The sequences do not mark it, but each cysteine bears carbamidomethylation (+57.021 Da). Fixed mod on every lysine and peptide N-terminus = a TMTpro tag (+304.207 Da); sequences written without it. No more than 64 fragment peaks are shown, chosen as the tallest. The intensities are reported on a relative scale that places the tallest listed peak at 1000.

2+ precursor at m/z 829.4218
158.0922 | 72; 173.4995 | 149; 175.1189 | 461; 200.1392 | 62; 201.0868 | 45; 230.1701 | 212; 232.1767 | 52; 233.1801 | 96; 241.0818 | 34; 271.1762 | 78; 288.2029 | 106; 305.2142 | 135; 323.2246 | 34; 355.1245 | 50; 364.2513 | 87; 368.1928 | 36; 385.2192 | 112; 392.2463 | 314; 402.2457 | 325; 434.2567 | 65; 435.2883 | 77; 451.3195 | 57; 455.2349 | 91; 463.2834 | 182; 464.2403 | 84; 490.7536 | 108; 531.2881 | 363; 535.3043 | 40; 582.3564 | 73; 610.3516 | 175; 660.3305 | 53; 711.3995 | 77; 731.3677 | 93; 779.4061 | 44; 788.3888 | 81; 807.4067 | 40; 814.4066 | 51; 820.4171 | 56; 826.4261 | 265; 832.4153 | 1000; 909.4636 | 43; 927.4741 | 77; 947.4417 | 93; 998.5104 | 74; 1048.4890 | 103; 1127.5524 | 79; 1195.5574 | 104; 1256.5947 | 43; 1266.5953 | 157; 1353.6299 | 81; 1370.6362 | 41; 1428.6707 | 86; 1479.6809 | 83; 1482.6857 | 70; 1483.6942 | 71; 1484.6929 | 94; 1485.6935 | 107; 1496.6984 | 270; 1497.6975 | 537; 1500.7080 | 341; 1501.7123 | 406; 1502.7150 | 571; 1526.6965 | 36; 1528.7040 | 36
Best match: SAFTDTAEENIR (prob. 0.99)
Mods: only the fixed ones; Elemental formula: C64[13C]7H113N17[15N]2O26; Mass error: +0.6 ppm; Backbone bonds with an ion: 11 of 11; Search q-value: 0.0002; Protein: Sorting nexin 7 (Snx7, F7EXP7); Precursor neutral mass: 1656.829 Da
Ions assigned:
* 175.1189 = y1 +R
* 288.2029 = y2 +I
* 402.2457 = y3 +N
* 531.2881 = y4 +E
* 660.3305 = y5 +E
* 731.3677 = y6 +A
* 832.4153 = y7 +T
* 947.4417 = y8 +D
* 1048.4890 = y9 +T
* 1195.5574 = y10 +F
* 1266.5953 = y11 +A
* 392.2463 = b1 +S
* 463.2834 = b2 +A
* 610.3516 = b3 +F
* 711.3995 = b4 +T
* 826.4261 = b5 +D
* 927.4741 = b6 +T
* 998.5104 = b7 +A
* 1127.5524 = b8 +E
* 1256.5947 = b9 +E
* 1370.6362 = b10 +N
* 158.0922 = y1-17
* 271.1762 = y2-17
* 385.2192 = y3-17
* 814.4066 = y7-18
* 909.4636 = b6-18
* 364.2513 = a1
* 435.2883 = a2
* 582.3564 = a3
* 820.4171 = p-18(2+)
* 201.0868 = int. AE
* 305.2142 = whole tag

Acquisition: The biological source of the sample is Rattus norvegicus. Experimental condition: material: whole brain. The peptides come from proteins digested with trypsin. Fragmentation was carried out by HCD, with Orbitrap Fusion as the instrument.